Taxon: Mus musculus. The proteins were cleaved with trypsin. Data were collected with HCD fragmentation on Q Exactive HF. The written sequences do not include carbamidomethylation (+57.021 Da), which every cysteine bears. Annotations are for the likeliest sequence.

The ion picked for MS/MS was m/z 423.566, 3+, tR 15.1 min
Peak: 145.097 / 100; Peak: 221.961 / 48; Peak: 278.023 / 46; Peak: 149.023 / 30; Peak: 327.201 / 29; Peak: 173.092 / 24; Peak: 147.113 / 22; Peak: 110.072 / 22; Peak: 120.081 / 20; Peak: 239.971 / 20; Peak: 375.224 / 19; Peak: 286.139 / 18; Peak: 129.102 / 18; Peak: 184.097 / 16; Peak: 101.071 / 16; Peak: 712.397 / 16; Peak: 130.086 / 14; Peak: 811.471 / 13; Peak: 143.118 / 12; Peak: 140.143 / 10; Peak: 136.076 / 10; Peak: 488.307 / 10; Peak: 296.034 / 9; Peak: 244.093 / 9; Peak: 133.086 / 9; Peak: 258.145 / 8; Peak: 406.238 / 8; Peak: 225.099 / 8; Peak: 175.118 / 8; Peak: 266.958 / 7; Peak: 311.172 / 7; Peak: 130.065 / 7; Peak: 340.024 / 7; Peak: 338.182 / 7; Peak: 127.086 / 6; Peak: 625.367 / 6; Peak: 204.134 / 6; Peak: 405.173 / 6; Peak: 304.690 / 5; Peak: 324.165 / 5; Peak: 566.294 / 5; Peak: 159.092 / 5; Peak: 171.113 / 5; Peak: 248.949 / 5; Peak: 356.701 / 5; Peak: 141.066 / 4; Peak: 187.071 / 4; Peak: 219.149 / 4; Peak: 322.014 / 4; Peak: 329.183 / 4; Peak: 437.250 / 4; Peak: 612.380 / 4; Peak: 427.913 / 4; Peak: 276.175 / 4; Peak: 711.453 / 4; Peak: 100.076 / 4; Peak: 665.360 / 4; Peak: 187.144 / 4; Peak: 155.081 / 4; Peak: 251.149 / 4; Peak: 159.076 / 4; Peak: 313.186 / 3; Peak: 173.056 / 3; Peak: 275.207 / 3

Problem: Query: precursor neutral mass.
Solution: Take the m/z, subtract 1.00728, multiply what remains by 3, and you get 1267.676 Da.

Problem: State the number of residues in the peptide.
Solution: Its length is 11 residues.

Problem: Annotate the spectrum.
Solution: y1 +K 147.113; y2 +K[+100.0160] 375.224; y3 +L 488.307; y4 +H 625.367; y4²⁺ 313.186; y5 +S 712.397; y5²⁺ 356.701; y6 +V 811.471; y6²⁺ 406.238; b2 +TA 173.092; y1-H2O 129.102; y1-NH3 130.086; b2-H2O 155.081; a2 145.097; internal ADG 244.093; internal DGI 286.139; internal VSH 324.165; internal SHL 338.182; internal IVSH 437.250; internal SHLK[+100.0160] 566.294; immonium H 110.072

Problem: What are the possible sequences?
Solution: TADGIVSHLK[+100.0160]K 99%